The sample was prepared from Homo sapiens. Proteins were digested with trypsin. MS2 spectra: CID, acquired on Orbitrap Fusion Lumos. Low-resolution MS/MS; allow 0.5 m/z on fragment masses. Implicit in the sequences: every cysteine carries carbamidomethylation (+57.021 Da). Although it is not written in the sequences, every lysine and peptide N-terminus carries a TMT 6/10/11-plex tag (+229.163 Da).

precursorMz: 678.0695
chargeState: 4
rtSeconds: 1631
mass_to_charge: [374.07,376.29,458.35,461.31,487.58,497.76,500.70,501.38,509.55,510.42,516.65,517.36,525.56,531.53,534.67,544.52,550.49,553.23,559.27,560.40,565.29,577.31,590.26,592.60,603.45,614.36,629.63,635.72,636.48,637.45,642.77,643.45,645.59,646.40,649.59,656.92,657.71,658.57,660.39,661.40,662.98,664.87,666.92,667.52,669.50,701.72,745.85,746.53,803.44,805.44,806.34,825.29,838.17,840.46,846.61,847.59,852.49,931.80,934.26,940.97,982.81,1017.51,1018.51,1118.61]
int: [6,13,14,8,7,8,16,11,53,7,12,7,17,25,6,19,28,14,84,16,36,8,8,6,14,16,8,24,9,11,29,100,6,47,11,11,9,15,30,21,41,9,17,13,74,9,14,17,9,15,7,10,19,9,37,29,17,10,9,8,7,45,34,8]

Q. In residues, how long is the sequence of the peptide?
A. It contains 23 residues.

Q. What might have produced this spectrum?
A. GSSVDAPPRPCHTTPDSQFGTEH
Match confidence: near certain, 99%
Lower-ranked matches: none close

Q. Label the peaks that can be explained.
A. 509.55 [y9^2+], 1017.51 [y9], 565.29 [b14^3+], 1018.51 [y9 isotope], 531.53 [b13^3+], 805.44 [y7], 745.85 [b12^2+], 934.26 [y16^2+], 664.87 [b17^3+], 590.26 [y5], 497.76 [b12^3+], 1118.61 [y10], 461.31 [b3], 982.81 [y17^2+], 806.34 [y7 isotope]

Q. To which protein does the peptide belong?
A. Extended synaptotagmin-1 (ESYT1, Q9BSJ8), residues 625 to 647.